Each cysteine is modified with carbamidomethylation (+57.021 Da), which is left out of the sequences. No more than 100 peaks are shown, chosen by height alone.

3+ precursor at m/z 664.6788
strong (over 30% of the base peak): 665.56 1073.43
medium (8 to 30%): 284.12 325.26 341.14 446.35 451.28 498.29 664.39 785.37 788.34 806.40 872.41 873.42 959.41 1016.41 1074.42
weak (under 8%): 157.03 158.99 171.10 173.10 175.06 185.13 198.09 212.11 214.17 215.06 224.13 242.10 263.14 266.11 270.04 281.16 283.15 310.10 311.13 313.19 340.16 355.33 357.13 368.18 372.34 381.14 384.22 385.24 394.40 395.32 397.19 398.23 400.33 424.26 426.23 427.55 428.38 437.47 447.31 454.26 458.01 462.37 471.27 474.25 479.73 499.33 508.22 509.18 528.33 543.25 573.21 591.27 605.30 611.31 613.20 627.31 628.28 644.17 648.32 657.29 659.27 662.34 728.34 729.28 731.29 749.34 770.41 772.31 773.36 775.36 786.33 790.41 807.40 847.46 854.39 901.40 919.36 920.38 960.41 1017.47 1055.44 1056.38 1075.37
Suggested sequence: GSK[Label:13C(6)15N(2)]PGGVGTGLGGSSGTETLEK[Label:13C(6)15N(2)]
ID confidence: 99%
Modifications: a heavy SILAC label on K3 and a heavy SILAC label on K22; Molecular formula: C69[13C]12H138N20[15N]4O33; Theoretical neutral mass: 1991.0142 Da; Bonds covered: 15 of 21; Taxon: Homo sapiens
Identified fragments: 284.12 y2+ | 397.19 y3+ | 498.29 y4+ | 627.31 y5+ | 728.34 y6+ | 785.37 y7+ | 872.41 y8+ | 959.41 y9+ | 1016.41 y10+ | 1073.43 y11+ | 281.16 b3+ | 591.27 b7+ | 648.32 b8+ | 749.34 b9+ | 806.40 b10+ | 266.11 y2-H2O+ | 854.39 y8-H2O+ | 263.14 b3-H2O+ | 474.25 b6-H2O+ | 788.34 b10-H2O+ | 628.28 y5+ isotope | 729.28 y6+ isotope | 786.33 y7+ isotope | 807.40 b10+ isotope | 873.42 y8+ isotope | 960.41 y9+ isotope | 1017.47 y10+ isotope | 1074.42 y11+ isotope

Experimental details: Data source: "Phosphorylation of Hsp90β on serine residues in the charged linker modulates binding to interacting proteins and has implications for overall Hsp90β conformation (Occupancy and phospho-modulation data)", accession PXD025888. Species sampled: Homo sapiens. Instrument | Orbitrap Fusion. MS2 resolution: low (0.5 m/z tolerance).